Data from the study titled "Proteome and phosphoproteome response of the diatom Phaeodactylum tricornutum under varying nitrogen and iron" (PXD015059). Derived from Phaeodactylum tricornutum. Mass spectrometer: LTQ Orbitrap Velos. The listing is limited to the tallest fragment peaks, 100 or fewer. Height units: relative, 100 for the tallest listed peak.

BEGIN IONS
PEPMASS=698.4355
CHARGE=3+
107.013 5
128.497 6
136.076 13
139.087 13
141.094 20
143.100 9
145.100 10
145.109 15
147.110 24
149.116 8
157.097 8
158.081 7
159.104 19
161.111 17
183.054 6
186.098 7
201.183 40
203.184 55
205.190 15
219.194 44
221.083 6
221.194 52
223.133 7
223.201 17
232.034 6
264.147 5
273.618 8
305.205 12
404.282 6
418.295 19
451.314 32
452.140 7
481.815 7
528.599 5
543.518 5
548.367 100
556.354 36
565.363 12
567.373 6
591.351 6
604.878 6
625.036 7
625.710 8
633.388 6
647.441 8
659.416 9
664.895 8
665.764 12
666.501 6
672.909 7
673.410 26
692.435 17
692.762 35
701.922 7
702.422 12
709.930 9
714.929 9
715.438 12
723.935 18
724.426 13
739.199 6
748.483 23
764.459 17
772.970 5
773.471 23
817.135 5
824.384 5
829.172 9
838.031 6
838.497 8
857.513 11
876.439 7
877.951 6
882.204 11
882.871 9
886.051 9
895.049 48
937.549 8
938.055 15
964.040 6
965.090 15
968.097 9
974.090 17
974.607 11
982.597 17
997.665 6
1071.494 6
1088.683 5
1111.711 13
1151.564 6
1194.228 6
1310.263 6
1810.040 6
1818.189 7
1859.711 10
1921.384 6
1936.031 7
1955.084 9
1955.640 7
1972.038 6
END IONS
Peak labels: y1+ 451.314, y2+ 548.367, y3+ 647.441, y4+ 748.483, y6+ 982.597, y9++ 838.497, b1+ 418.295, b2+ 565.363, b3+ 997.665, b4+ 1111.711, b4++ 556.354, b5++ 604.878, b6++ 673.410, b7++ 723.935, b8++ 773.471, b6-NH3++ 664.895, b7-H2O++ 714.929, b8-H2O++ 764.459, prec-H2O+++ 692.435, prec-NH3+++ 692.762, b7-H2O++ iso1 715.438, b7++ iso1 724.426
Plausible peptides: {"(itraq8)-LFK(itraq8)NPHTVPK(itraq8)": "confident"}
Modified residues: an iTRAQ 8-plex tag on the N-terminus, an iTRAQ 8-plex tag on K3 and an iTRAQ 8-plex tag on K10
Chemical formula: C77[13C]21H161N24[15N]3O22
Calculated monoisotopic mass: 2092.2925 Da
Precursor error: -3.7 ppm
Explained intensity: 34%
Bonds covered: 9 of 9